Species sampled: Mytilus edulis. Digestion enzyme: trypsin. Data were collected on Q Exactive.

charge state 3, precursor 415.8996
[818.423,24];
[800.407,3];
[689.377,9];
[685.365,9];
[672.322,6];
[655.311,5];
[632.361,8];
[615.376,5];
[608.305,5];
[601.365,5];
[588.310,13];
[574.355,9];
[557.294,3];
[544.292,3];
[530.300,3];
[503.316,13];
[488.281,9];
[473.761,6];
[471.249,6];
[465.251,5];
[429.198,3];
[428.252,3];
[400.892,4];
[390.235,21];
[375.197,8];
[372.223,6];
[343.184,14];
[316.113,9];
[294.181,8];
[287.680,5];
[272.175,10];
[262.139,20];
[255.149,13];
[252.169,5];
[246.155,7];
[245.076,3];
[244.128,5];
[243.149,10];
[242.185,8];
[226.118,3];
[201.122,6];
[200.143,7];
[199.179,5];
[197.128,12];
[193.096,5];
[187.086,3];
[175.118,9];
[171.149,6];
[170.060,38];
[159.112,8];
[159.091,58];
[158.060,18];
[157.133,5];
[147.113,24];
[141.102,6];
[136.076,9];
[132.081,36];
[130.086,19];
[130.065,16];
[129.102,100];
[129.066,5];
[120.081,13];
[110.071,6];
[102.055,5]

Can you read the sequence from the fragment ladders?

The neutral mass is 1244.677 Da for the 3+ precursor at m/z 415.8996.

y ions, from the C-terminus, starting at water plus a proton (19.018):
y1 147.113: +128.095 = K
y2 262.139: +115.026 = D
y3 390.235: +128.096 = K
y4 503.316: +113.081 = L/I
y5 574.355: +71.039 = A
y6 689.377: +115.022 = D
y7 818.423: +129.046 = E
Delta mass, final y ion to intact peptide (MH+): 427.26 = a gap of unknown composition

So far the sequence reads [427.26 Da]EDALKDK, with masses in place of the unread parts. Each L may be isoleucine.

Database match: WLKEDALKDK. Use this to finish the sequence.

Gap 427.26 -> WLK (427.258)
The peptide's calculated mass is 1244.676 Da.

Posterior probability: 99%
Assignments: 102.055 (E immonium); 129.102 (y1-H2O); 130.086 (y1-NH3); 147.113 (y1); 159.091 (W immonium); 244.128 (y2-H2O); 262.139 (y2); 272.175 (a2); 287.680 (y5²⁺); 316.113 (int EDA); 372.223 (y3-H2O); 390.235 (y3); 428.252 (int DALK); 429.198 (int EDAL); 465.251 (y8-NH3²⁺); 473.761 (y8²⁺); 503.316 (y4); 530.300 (y9²⁺); 574.355 (y5); 655.311 (b5-NH3); 672.322 (b5); 689.377 (y6); 800.407 (y7-H2O); 818.423 (y7)